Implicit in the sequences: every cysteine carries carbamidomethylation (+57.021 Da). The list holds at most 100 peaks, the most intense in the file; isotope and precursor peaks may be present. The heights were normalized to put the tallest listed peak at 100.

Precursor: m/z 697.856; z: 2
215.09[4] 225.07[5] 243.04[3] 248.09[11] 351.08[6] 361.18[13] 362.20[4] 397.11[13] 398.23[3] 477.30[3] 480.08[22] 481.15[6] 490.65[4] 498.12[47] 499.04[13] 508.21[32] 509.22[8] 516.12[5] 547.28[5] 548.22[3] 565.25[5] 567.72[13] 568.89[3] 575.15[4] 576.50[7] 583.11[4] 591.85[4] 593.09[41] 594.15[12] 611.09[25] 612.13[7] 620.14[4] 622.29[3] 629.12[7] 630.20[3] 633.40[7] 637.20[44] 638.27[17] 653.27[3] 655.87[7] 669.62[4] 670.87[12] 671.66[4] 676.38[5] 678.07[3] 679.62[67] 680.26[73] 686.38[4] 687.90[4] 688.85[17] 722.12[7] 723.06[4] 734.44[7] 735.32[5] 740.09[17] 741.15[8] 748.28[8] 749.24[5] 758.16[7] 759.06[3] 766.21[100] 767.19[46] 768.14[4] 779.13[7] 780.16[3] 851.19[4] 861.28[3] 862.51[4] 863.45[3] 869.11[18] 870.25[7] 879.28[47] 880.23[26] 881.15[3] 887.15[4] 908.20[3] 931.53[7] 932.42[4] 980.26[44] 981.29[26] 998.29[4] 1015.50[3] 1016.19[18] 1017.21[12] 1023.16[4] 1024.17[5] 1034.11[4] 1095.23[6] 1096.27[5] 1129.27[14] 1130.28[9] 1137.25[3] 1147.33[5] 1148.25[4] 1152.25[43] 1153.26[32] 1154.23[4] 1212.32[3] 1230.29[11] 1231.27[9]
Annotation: 248.09 y(2) | 361.18 y(3) | 508.21 y(4) | 637.20 y(5) | 766.21 y(6) | 879.28 y(7) | 980.26 y(8) | 1152.25 y(10) | 243.04 b(2) | 516.12 b(5) | 629.12 b(6) | 758.16 b(7) | 887.15 b(8) | 1147.33 b(10) | 620.14 y(5)-NH3 | 748.28 y(6)-H2O | 861.28 y(7)-H2O | 567.72 y(10)-H2O^2 | 225.07 b(2)-H2O | 397.11 b(4)-H2O | 498.12 b(5)-H2O | 611.09 b(6)-H2O | 740.09 b(7)-H2O | 869.11 b(8)-H2O | 1016.19 b(9)-H2O | 1129.27 b(10)-H2O | 1230.29 b(11)-H2O | 215.09 a(2) | 688.85 parent-H2O^2 | 362.20 y(3) M+1 | 398.23 b(4)-H2O M+1 | 499.04 b(5)-H2O M+1 | 509.22 y(4) M+1 | 612.13 b(6)-H2O M+1 | 630.20 b(6) M+1 | 638.27 y(5) M+1 | 741.15 b(7)-H2O M+1 | 759.06 b(7) M+1 | 767.19 y(6) M+1 | 870.25 b(8)-H2O M+1 | 880.23 y(7) M+1 | 981.29 y(8) M+1 | 1017.21 b(9)-H2O M+1 | 1130.28 b(10)-H2O M+1 | 1148.25 b(10) M+1 | 1153.26 y(10) M+1 | 1231.27 b(11)-H2O M+1
Call: ELGDTLEEFLTK
Reliability: 99%
Mods: none
Calculated monoisotopic mass: 1393.6977 Da
Intensity explained: 65%
Termini: one end was not made by the enzyme
Order taken from the database: E1-L2, G3-D4, T11-K12

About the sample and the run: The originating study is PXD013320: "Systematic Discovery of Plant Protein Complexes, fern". This one is from Ceratopteris richardii. Experimental condition: run type: fraction series; material: frond extract; extract: native extract, size exclusion chromatography. Cleaved with trypsin. MS used: Orbitrap Fusion. Fragment masses are of low resolution, good to about 0.5 m/z.